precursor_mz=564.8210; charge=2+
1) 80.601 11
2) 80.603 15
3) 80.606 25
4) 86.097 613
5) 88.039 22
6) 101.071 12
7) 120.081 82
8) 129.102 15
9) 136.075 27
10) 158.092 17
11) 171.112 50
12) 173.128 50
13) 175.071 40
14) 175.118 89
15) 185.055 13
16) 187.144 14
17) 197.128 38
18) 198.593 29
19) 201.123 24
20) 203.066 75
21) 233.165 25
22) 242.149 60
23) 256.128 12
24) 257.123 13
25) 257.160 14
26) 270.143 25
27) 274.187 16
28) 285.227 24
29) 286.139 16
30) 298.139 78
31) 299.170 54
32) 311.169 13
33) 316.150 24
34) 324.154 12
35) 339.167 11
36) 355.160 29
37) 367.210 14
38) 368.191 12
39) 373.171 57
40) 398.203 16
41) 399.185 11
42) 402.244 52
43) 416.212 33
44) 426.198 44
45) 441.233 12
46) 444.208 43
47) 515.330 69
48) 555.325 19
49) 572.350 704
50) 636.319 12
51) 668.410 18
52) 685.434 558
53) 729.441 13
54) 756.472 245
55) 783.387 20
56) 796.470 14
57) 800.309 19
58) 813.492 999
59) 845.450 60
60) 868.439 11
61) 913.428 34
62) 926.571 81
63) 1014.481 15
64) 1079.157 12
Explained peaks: y1 +R (175.118); y2 +V (274.187); y3 +Q (402.244); y4 +I (515.330); y5 +G (572.350); y6 +I (685.434); y7 +A (756.472); y8 +G (813.492); y9 +L (926.571); b2 +DS (203.066); b3 +L (316.150); b4 +G (373.171); b5 +A (444.208); y1-NH3 (158.092); y2-NH3 (257.160); y5-NH3 (555.325); y6-NH3 (668.410); y8-NH3 (796.470); b2-H2O (185.055); b3-H2O (298.139); b4-H2O (355.160); b5-H2O (426.198); a1 (88.039); a2 (175.071); a5 (416.212); int LG (171.112); int SL-CO (173.128); int SL (201.123); int IQ (242.149); int GIQ (299.170); imm. L/I (86.097); imm. Q (101.071)
Likeliest peptide: DSLGAIGIQVR
How sure: confident, 99%
Runners-up: none
Share of listed intensity explained: 86%
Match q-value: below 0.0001
Protein: Putative syntenin (G4VM57)
Measured neutral mass: 1127.627 Da
Residues the ladder does not order: D1-S2

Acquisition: Organism: Schistosoma mansoni. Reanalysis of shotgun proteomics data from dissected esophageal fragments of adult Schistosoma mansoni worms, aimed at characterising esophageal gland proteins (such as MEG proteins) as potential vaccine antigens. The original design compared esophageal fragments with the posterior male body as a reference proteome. Sample conditions: material: esophageal fragment of adult worm; time: adult, 45 days after mouse infection. Digestion enzyme: trypsin. Note that the instrument was Q Exactive HF.